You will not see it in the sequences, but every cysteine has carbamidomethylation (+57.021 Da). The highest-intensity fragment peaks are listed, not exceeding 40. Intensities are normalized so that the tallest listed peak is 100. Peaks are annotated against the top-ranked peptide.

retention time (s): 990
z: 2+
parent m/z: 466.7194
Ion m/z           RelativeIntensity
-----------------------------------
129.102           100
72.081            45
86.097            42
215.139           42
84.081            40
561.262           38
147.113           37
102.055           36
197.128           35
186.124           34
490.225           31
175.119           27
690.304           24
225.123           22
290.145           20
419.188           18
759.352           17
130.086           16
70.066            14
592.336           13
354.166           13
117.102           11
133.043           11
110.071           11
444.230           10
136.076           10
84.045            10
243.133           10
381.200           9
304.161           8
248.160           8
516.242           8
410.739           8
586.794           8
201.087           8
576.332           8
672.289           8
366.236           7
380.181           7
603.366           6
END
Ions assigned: 175.119 = y1; 290.145 = y2; 419.188 = y3; 490.225 = y4; 561.262 = y5; 690.304 = y6; 243.133 = b2; 672.289 = y6-H2O; 225.123 = b2-H2O; 354.166 = b3-H2O; 102.055 = a1; 215.139 = a2; 84.045 = E-H2O immonium; 86.097 = L/I immonium
Peptide matches: {"ELEAAEDR": "99%"}
Formula: C37H61N11O17
Precursor mass error: -0.5 ppm
Matched intensity: 41%
Cleavages seen: 6 of 7
Organism: Nasonia vitripennis
Order not shown by the fragments: E1-L2

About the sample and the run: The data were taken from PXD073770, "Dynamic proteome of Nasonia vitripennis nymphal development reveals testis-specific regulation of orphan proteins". Sample organism: Nasonia vitripennis. The sample was digested using trypsin. The spectra were recorded on Q Exactive HF.